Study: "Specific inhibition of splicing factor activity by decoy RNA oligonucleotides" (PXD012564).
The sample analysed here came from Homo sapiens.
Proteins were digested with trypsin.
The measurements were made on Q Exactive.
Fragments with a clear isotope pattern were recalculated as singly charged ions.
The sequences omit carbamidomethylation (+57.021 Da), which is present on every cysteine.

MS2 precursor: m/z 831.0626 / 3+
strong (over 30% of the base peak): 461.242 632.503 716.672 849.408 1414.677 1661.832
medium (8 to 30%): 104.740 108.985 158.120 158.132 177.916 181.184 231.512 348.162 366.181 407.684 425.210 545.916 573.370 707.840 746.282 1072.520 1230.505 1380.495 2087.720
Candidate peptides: {"VM[Oxidation]TIPYQPMPASSPVICAGGQDR": "60%", "something unlisted": "40%"}
Precursor neutral mass: 2490.166 Da
Peak assignments:
- 1072.520: y(10)
- 1414.677: y(14)
- 707.840: y(14)(2+)
- 348.162: b(3)
- 461.242: b(4)
- 849.408: b(7)
- 746.282: y(7)-NH3